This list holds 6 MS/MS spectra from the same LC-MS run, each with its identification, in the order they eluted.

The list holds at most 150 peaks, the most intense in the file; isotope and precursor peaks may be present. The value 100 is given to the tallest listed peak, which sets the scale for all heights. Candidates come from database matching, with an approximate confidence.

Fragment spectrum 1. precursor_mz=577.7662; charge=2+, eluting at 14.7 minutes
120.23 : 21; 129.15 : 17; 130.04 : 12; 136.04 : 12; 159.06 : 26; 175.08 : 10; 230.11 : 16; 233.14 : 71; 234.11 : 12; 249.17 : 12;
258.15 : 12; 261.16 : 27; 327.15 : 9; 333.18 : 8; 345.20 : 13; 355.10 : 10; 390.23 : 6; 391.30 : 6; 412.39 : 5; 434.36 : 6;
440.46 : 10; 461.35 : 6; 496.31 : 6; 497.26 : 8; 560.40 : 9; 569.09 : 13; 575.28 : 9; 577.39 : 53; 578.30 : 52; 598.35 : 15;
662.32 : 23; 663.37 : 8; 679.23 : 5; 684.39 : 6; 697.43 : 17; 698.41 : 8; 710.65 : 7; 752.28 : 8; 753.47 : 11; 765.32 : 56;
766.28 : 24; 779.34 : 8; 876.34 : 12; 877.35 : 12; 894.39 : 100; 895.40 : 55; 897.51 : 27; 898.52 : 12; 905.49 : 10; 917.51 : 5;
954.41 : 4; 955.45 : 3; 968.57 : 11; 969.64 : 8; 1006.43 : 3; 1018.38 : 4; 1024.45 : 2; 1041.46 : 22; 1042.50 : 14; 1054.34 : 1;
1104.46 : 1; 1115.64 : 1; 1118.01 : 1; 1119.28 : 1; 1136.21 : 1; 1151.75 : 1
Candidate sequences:
1) LFECSNQTGR (confidence 0.90)
Taxon: Mus musculus
Ions assigned: [(120.23, "imm F"), (175.08, "y_1"), (233.14, "a_2"), (261.16, "b_2"), (333.18, "y_3"), (390.23, "b_3"), (461.35, "y_4"), (569.09, "parent-H2O^2"), (575.28, "y_5"), (662.32, "y_6"), (663.37, "y_6 13C"), (765.32, "y_7"), (766.28, "y_7 13C"), (876.34, "y_8-H2O"), (894.39, "y_8"), (895.40, "y_8 13C"), (1024.45, "y_9-NH3"), (1041.46, "y_9"), (1042.50, "y_9 13C")]

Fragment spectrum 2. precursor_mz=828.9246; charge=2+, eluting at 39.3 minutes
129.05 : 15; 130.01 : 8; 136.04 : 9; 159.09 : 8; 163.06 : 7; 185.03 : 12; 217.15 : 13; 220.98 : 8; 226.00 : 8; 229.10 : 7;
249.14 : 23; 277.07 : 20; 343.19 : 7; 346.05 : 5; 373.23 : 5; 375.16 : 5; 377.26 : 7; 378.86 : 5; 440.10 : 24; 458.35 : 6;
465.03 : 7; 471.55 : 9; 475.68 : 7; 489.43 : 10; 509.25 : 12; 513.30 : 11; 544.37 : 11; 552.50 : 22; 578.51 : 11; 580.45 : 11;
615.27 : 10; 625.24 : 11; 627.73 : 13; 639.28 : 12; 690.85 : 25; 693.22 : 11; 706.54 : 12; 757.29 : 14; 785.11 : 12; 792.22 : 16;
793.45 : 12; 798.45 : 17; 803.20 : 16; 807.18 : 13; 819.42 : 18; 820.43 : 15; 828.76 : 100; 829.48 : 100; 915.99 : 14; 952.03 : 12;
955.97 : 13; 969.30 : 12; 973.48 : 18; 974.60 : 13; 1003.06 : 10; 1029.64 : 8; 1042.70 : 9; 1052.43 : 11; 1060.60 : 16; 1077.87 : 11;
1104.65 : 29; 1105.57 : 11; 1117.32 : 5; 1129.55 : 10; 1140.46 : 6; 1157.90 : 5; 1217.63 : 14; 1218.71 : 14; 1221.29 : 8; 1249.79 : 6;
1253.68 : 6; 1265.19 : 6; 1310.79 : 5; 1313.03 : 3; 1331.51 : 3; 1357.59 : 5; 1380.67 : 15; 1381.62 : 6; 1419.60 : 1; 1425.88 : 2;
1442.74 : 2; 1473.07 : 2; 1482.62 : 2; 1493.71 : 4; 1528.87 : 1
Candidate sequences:
1) YIYIMGIQERNEK (confidence 0.99)
Taxon: Mus musculus
Ions assigned: [(129.05, "y_1-H2O"), (249.14, "a_2"), (277.07, "b_2"), (373.23, "y_3-NH3"), (440.10, "b_3"), (690.85, "y_11^2"), (803.20, "y_6"), (973.48, "y_8"), (974.60, "y_8 13C"), (1104.65, "y_9"), (1105.57, "y_9 13C"), (1217.63, "y_10"), (1249.79, "b_10-H2O"), (1380.67, "y_11"), (1482.62, "a_12"), (1493.71, "y_12")]

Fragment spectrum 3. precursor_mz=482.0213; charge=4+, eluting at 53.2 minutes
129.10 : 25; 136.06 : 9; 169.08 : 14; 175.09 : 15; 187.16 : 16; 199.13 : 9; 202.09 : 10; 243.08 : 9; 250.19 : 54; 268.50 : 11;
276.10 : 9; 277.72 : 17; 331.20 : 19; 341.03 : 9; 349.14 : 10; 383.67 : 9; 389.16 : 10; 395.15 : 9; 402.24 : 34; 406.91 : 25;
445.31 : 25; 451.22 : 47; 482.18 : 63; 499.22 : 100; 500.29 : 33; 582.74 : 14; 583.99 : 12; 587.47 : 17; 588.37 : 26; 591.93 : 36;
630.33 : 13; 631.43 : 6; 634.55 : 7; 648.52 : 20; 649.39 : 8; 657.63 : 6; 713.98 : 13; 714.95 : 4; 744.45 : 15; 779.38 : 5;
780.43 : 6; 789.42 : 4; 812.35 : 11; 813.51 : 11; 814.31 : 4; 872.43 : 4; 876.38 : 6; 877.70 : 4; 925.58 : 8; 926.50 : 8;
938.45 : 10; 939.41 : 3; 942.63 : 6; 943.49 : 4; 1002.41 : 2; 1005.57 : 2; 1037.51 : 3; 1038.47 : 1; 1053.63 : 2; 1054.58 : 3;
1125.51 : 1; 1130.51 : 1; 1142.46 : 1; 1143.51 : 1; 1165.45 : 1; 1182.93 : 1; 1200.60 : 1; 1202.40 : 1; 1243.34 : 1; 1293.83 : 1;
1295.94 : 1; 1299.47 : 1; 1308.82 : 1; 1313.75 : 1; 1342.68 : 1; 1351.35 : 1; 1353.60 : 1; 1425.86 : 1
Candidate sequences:
1) RKPSLDDLKELMPAVGR (confidence 0.99)
Taxon: Mus musculus
Ions assigned: [(129.10, "a_1"), (175.09, "y_1"), (202.09, "y_4^2"), (250.19, "y_5^2"), (331.20, "y_3"), (349.14, "b_6^2"), (395.15, "b_10^3"), (402.24, "y_4"), (406.91, "b_7^2"), (451.22, "b_4-H2O"), (499.22, "y_5"), (500.29, "y_5 13C"), (582.74, "b_10-H2O^2"), (591.93, "b_10^2"), (630.33, "y_6"), (631.43, "y_6 13C"), (648.52, "b_11^2"), (713.98, "b_12^2"), (812.35, "b_7"), (872.43, "y_8"), (925.58, "b_8"), (1053.63, "b_9")]

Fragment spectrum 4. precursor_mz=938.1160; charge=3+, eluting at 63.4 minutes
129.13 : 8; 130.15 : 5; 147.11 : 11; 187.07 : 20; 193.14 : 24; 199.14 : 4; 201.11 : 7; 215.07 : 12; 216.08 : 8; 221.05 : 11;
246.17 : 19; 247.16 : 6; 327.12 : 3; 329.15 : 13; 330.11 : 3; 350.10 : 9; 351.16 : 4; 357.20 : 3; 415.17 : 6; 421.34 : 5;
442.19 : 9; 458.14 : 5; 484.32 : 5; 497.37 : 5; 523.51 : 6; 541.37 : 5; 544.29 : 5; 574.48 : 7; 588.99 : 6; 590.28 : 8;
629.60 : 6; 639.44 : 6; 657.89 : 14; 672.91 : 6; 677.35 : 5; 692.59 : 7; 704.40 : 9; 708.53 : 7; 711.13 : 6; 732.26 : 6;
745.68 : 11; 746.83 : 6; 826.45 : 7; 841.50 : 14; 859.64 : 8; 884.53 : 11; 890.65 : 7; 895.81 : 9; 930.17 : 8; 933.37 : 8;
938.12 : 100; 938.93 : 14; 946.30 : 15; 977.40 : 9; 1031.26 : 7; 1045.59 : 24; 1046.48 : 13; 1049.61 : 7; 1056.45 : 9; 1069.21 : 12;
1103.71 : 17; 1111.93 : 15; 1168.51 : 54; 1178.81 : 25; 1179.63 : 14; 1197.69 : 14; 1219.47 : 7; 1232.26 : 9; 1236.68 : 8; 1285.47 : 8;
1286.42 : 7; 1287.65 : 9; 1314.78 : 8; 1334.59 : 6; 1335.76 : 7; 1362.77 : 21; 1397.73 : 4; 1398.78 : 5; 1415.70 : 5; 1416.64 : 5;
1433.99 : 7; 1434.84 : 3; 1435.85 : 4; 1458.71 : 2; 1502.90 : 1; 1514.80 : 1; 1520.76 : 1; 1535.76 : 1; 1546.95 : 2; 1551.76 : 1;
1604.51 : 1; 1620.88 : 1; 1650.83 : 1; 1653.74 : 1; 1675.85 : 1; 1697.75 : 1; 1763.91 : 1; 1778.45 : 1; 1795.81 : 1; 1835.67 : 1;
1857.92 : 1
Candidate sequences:
1) GYEASVDSLTFGAVTGPDPSEEAGTKAR (confidence 0.90)
Taxon: Mus musculus
Ions assigned: [(193.14, "a_2"), (221.05, "b_2"), (246.17, "y_2"), (350.10, "b_3"), (357.20, "y_3-NH3"), (421.34, "b_4"), (629.60, "y_12^2"), (657.89, "y_13^2"), (708.53, "y_14^2"), (732.26, "y_7"), (884.53, "b_18^2"), (895.81, "y_18^2"), (933.37, "b_19^2"), (946.30, "y_19^2"), (1045.59, "y_10"), (1046.48, "y_10 13C"), (1103.71, "y_22^2"), (1232.26, "y_25^2"), (1287.65, "y_26-H2O^2"), (1314.78, "y_13"), (1397.73, "b_14"), (1415.70, "y_14"), (1416.64, "y_14 13C"), (1514.80, "y_15")]

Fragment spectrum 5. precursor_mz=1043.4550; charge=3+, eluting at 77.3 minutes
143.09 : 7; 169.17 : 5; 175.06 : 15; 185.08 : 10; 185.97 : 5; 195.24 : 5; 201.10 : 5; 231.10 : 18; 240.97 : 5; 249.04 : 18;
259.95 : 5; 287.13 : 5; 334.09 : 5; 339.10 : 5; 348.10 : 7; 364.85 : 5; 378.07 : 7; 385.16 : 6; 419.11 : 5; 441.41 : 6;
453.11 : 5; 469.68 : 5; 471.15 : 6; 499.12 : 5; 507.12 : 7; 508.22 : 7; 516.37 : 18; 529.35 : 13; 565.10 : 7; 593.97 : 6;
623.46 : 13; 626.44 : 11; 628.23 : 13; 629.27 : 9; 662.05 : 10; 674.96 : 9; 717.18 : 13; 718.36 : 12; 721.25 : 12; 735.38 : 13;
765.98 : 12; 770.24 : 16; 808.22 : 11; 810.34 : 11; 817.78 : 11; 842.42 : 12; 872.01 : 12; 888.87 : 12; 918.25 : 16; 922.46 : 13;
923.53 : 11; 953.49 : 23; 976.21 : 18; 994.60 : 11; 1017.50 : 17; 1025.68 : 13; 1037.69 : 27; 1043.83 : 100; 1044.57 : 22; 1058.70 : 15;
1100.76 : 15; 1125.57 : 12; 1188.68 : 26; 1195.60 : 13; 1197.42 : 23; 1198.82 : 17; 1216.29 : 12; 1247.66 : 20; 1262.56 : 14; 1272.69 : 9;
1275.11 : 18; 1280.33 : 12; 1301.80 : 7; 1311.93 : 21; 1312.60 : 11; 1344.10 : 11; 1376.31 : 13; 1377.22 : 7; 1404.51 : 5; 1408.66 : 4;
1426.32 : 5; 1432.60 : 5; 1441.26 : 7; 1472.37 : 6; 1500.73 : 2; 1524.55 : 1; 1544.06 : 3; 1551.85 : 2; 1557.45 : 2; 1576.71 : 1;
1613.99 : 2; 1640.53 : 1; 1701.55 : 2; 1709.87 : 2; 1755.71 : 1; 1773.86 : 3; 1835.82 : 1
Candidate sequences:
1) M[+15.9949]TEEEVEM[+15.9949]LVAGHEDSNGCINYEELVR (confidence 0.90)
Ions assigned: [(175.06, "y_1"), (249.04, "b_2"), (378.07, "b_3"), (499.12, "y_4-NH3"), (507.12, "b_4"), (516.37, "y_4"), (735.38, "b_6"), (808.22, "y_6"), (918.25, "y_16^2"), (922.46, "y_7"), (953.49, "y_17^2"), (1037.69, "parent-H2O^3"), (1195.60, "y_10"), (1197.42, "y_21^2"), (1311.93, "y_23^2"), (1376.31, "y_24^2"), (1640.53, "y_14")]

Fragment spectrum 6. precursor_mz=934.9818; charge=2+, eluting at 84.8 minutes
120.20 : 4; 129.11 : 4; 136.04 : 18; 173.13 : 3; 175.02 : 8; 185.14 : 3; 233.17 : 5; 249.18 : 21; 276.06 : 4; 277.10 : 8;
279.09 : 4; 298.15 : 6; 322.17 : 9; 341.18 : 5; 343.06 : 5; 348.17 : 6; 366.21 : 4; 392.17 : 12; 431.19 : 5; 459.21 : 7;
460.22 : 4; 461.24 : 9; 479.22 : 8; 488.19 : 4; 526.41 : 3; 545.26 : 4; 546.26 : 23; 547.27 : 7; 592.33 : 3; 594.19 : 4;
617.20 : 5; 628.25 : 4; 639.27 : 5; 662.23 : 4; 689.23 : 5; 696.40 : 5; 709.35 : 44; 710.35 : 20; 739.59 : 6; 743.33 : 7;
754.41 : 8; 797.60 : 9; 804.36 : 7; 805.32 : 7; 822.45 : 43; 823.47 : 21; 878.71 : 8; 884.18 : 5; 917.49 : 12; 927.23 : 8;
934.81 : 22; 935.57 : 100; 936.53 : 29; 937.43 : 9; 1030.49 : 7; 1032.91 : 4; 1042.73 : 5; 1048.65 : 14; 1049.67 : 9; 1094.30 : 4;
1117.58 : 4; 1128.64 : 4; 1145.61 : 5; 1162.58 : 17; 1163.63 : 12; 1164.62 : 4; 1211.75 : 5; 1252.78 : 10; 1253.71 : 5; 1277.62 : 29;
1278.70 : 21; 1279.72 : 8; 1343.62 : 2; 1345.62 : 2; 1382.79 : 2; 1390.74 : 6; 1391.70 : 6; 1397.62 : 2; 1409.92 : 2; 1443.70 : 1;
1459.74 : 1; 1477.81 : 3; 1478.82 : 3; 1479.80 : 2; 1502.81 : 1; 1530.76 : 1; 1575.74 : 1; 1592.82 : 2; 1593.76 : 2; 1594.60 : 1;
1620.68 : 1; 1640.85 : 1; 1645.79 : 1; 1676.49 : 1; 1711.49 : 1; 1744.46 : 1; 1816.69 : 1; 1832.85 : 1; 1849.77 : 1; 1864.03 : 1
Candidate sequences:
1) LYDSLDNLLIYSHFR (confidence 0.99)
Taxon: Mus musculus
Ions assigned: [(120.20, "imm F"), (136.04, "imm Y"), (175.02, "y_1"), (249.18, "a_2"), (277.10, "b_2"), (322.17, "y_2"), (392.17, "b_3"), (459.21, "y_3"), (461.24, "b_4-H2O"), (479.22, "b_4"), (546.26, "y_4"), (547.27, "y_4 13C"), (592.33, "b_5"), (639.27, "y_10^2"), (689.23, "b_6-H2O"), (709.35, "y_5"), (710.35, "y_5 13C"), (739.59, "y_12^2"), (822.45, "y_6"), (823.47, "y_6 13C"), (878.71, "y_14^2"), (917.49, "y_7-H2O or b_8-NH3"), (1030.49, "b_9-NH3"), (1048.65, "y_8"), (1049.67, "y_8 13C"), (1145.61, "y_9-NH3"), (1162.58, "y_9"), (1163.63, "y_9 13C"), (1277.62, "y_10"), (1278.70, "y_10 13C"), (1382.79, "a_12"), (1390.74, "y_11"), (1391.70, "y_11 13C"), (1459.74, "y_12-H2O"), (1477.81, "y_12"), (1478.82, "y_12 13C"), (1530.76, "b_13-NH3"), (1575.74, "y_13-NH3"), (1592.82, "y_13"), (1593.76, "y_13 13C")]

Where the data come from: The sample under study is from Mus musculus. For digestion, trypsin was used. Precursor fragmentation: HCD. The fragment scans are low resolution (about ±0.5 m/z).